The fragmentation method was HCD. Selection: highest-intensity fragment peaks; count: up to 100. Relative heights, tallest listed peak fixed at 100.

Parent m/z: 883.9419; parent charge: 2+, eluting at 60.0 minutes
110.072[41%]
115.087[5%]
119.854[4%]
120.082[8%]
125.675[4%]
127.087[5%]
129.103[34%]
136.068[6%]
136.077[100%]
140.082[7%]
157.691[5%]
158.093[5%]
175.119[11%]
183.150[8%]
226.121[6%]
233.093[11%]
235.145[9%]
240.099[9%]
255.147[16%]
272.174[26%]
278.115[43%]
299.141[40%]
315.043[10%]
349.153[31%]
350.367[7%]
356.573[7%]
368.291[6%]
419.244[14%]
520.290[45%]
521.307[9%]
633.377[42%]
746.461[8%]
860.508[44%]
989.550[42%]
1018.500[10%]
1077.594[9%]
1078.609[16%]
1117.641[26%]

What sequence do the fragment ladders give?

The uncharged mass of the precursor at m/z 883.9419 (2+) is 1765.869 Da.

For the y series, read from the C-terminus and start from water plus a proton (19.018):
y1 175.119: +156.101 = R
y2 272.174: +97.055 = P
y3 419.244: +147.070 = F
y4 520.290: +101.046 = T
y5 633.377: +113.087 = L/I
y6 746.461: +113.084 = L/I
y7 860.508: +114.047 = N
y8 989.550: +129.042 = E
y9 1117.641: +128.091 = K
MH+ exceeds the last y ion by 649.24, corresponding to a gap of unknown composition

The b ions, taken from the N-terminus, build up from a proton (1.007):
b2 278.115: +277.108 = a gap that may be N + Y (this step gives no order)
b3 349.153: +71.038 = A

b 349.153 plus y 1117.641 differs from the neutral mass plus two protons by 301.09 = a gap that may be D + W (this step gives no order)

Combined: (277.108 Da)A(301.09 Da)KENLLTFPR. These steps give only the mass of each gap. L is written for L/I.

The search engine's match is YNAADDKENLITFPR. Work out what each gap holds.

277.108: YN, 277.106 by calculation
301.09: ADD, 301.091 by calculation
The peptide's calculated mass is 1765.864 Da.

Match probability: 0.99
Peak assignments:
y1: 175.119
y2: 272.174
y3: 419.244
y4: 520.290
y5: 633.377
y6: 746.461
y7: 860.508
y8: 989.550
y9: 1117.641
b2: 278.115
b3: 349.153
y1-NH3: 158.093
y2-NH3: 255.147
immonium F: 120.082
immonium Y: 136.077